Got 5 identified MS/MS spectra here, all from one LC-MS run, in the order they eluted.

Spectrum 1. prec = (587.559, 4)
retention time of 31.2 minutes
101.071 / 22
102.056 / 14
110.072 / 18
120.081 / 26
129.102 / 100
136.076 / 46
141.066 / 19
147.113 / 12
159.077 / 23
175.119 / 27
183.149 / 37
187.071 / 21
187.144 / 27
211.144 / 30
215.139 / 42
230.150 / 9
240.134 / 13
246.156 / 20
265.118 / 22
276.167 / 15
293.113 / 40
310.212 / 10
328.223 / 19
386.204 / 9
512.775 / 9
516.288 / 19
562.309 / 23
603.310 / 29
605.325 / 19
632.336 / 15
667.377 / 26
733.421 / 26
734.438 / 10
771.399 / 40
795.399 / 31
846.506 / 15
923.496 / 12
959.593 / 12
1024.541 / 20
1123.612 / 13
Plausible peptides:
1. GELEKEEAQPIVTKYKEEAR	high, 90%
Theoretical neutral mass: 2346.2067 Da; Source protein: Heterogeneous nuclear ribonucleoprotein U-like protein 2 (HNRNPUL2, Q1KMD3); Residues whose order the peaks leave open: G1-E2, L3-Q9, P10-I11, K16-E18
Fragment matches:
101.071: Imm-Q
102.056: Imm-E
136.076: Imm-Y
159.077: a2
175.119: y1
187.071: b2
246.156: y2
310.212: internal PIV
512.775: y8^2+
562.309: y9^2+
632.336: y5
667.377: y11^2+
795.399: y6
923.496: y7
1024.541: y8
1123.612: y9

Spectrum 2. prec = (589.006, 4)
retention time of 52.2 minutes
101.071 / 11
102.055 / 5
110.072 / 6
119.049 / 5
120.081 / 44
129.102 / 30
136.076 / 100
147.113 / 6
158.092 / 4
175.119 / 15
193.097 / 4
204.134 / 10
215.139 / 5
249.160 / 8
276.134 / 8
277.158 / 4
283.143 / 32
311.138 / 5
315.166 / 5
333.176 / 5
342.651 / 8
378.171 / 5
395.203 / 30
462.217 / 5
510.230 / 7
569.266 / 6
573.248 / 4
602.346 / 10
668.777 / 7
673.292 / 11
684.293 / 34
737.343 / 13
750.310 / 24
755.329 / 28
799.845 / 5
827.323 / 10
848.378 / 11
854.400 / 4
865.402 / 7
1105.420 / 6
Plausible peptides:
1. PRDAEDAVYGRDGYDYDGYR	high, 90%
Theoretical neutral mass: 2352.0043 Da; Source protein: Serine/arginine-rich splicing factor 1 (SRSF1, Q07955); Residues whose order the peaks leave open: P1-E5, G10-D15, G18-Y19
Fragment matches:
102.055: Imm-E
136.076: Imm-Y
158.092: y1-17
175.119: y1
276.134: b5-18^2+
342.651: b6^2+
378.171: b7^2+
395.203: y3
510.230: y4
569.266: b5
668.777: y11^2+
673.292: y5
684.293: b6
750.310: y12^2+
755.329: b7
799.845: y13^2+
854.400: b8
1105.420: y9-18

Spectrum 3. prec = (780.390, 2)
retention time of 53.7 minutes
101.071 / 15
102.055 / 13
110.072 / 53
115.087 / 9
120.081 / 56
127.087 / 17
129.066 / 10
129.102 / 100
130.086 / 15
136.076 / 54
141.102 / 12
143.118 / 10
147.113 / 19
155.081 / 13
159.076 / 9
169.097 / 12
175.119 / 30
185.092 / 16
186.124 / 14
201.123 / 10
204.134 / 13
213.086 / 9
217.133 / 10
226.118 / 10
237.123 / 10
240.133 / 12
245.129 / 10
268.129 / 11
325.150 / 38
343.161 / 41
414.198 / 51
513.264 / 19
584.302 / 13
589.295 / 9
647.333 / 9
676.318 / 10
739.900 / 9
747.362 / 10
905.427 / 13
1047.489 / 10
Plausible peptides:
1. [Acetyl]-AATGAVAASAASGQAEGK	very high, 99%
Theoretical neutral mass: 1558.7587 Da; Source protein: SAFB-like transcription modulator (SLTM, Q9NWH9); Residues whose order the peaks leave open: A1-A2, T3-G4, S9-A10, G13-E16
Fragment matches:
101.071: Imm-Q
102.055: Imm-E
129.102: y1-18
130.086: y1-17
147.113: y1
185.092: b2
186.124: y2-18
204.134: y2
268.129: b3-18
325.150: b4-18
343.161: b4
414.198: b5
513.264: b6
584.302: b7
589.295: y6
676.318: y7
747.362: y8
905.427: y10

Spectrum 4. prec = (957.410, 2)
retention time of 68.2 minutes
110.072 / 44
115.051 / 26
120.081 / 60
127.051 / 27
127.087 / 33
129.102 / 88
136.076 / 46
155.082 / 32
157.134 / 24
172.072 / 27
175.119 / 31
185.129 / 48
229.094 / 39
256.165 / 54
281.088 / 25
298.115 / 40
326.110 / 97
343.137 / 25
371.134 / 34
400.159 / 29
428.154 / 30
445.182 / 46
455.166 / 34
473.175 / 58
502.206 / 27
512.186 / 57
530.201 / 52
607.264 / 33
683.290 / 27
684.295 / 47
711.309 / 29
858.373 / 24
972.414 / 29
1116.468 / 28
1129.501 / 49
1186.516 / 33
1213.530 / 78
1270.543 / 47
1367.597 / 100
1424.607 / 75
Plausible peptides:
1. GGGGNFGPGPGSNFRGGSDGY	very high, 99%
Theoretical neutral mass: 1912.8089 Da; Source protein: Heterogeneous nuclear ribonucleoproteins A2/B1 (HNRNPA2B1, P22626); Residues whose order the peaks leave open: G11-S12, R15-Y21
Fragment matches:
115.051: b2
120.081: Imm-F
127.087: internal GP-28
136.076: Imm-Y
155.082: internal GP
172.072: b3
229.094: b4
326.110: b5-17
343.137: b5
473.175: b6-17
530.201: b7-17
607.264: y12^2+
683.290: b9-18
684.295: y14^2+
711.309: y7
858.373: y8
972.414: y9
1116.468: y11
1213.530: y12
1270.543: y13
1367.597: y14
1424.607: y15

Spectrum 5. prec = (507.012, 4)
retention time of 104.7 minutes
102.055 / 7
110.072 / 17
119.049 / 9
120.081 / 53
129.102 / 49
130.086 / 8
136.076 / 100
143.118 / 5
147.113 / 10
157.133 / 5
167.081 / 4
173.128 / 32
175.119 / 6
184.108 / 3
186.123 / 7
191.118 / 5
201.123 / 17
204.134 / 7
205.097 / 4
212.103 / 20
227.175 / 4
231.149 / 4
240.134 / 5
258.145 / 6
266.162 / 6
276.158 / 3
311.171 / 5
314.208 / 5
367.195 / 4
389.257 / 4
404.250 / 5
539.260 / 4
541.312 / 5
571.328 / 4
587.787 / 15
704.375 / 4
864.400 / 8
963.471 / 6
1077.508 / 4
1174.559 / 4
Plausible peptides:
1. SLLAFGVYPNVC[Carbamidomethyl]YHKEK	very high, 99%
Theoretical neutral mass: 2024.0190 Da; Source protein: ATP-dependent RNA helicase A (DHX9, Q08211); Residues whose order the peaks leave open: S1-L2, A4-Y8
Fragment matches:
102.055: Imm-E
110.072: Imm-H
120.081: Imm-F
129.102: y1-18
130.086: y1-17
136.076: Imm-Y
147.113: y1
173.128: a2
184.108: internal PN-28
201.123: b2
205.097: internal FG
212.103: internal PN
227.175: internal LL
258.145: y2-18
266.162: internal HK
276.158: y2
311.171: internal PNV
314.208: b3
404.250: y3
539.260: y8^2+
541.312: y4
571.328: b6-18
587.787: y9^2+
704.375: y5
864.400: y6
963.471: y7
1077.508: y8
1174.559: y9

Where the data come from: This one is from Homo sapiens. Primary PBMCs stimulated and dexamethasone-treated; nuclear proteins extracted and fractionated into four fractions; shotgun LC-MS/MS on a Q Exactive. Which fragmentation method? HCD.